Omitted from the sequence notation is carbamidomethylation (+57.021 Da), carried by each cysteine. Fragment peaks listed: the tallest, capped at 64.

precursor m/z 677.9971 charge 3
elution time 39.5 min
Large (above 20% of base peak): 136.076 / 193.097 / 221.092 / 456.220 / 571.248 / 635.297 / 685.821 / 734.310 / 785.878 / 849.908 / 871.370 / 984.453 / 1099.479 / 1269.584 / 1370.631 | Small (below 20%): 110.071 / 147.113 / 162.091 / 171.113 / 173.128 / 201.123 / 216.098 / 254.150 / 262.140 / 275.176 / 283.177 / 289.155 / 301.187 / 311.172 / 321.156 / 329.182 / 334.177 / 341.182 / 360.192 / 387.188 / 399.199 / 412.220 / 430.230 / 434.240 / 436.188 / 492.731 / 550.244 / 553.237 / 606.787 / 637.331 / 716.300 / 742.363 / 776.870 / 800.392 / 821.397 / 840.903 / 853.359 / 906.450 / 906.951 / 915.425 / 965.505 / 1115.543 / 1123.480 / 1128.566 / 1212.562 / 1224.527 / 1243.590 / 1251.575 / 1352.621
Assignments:
110.071 → imm. H
136.076 → imm. Y
147.113 → y1
171.113 → internal LG
173.128 → internal SL-CO
193.097 → a2
201.123 → internal SL
216.098 → internal GAS
221.092 → b2
262.140 → y2
329.182 → internal LGAS
334.177 → b3
387.188 → internal TGLD
399.199 → y3
436.188 → y7++
456.220 → y4
492.731 → y8++
550.244 → y9++
553.237 → y5-H2O
571.248 → y5
606.787 → y10++
635.297 → y11++
685.821 → y12++
716.300 → y6-H2O
734.310 → y6
742.363 → y13++
776.870 → y14-H2O++
785.878 → y14++
821.397 → y15++
840.903 → y16-H2O++
849.908 → y16++
853.359 → y7-H2O
871.370 → y7
906.450 → y17++
906.951 → y17++ isotope
984.453 → y8
1099.479 → y9
1212.562 → y10
1251.575 → y11-H2O
1269.584 → y11
1352.621 → y12-H2O
1370.631 → y12
Suggested sequence: GYLGASLTGLDLHYN[Deamidated]GHDK [very strong]
Modifications: deamidation on N15
Molecular formula: C90H134N24O30
Calculated monoisotopic mass: 2030.9698 Da
Intensity explained: 86%
Cleavages seen: 17 of 18
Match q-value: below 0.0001
Measured neutral mass: 2030.969 Da
Order not shown by the fragments: G1-Y2

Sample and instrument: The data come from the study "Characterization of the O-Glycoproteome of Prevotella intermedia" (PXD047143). Sample species: Prevotella intermedia ATCC 25611 = DSM 20706. Recorded for this sample: strain: ATCC 25611. Proteolytic enzyme: trypsin. Spectra from Orbitrap Fusion Lumos.